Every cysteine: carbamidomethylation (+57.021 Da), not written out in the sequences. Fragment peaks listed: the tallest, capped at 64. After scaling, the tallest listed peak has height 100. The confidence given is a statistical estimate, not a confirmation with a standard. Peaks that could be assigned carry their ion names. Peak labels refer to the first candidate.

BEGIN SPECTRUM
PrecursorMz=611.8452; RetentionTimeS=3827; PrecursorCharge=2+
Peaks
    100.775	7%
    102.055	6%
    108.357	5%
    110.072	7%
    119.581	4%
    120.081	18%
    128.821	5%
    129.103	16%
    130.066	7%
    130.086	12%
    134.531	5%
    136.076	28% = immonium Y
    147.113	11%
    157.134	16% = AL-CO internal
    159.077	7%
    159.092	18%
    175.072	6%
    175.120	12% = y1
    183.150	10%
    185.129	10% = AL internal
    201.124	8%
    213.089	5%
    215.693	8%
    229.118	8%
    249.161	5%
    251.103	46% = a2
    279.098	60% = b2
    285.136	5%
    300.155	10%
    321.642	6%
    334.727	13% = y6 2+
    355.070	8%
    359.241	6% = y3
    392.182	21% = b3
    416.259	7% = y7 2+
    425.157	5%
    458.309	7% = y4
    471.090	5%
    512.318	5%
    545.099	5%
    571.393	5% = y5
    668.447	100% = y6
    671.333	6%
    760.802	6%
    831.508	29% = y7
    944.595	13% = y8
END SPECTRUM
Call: DYLYPIVALR, 99%
Modified residues: none
Mass error: +0.1 ppm
Intensity explained: 61%
Backbone bonds with an ion: 7 of 9
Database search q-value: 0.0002
Residues the ladder does not order: D1-Y2, A8-L9

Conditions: The study covers Homo sapiens and Mycobacterium tuberculosis H37Rv. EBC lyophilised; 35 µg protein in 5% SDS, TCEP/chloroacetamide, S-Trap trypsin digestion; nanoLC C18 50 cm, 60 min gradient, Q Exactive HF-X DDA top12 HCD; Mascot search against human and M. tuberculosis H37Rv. Recorded for this sample: material: exhaled breath condensate; extract: total protein, trypsin digest. The sample was digested using trypsin. What were the spectra measured on? Q Exactive HF-X.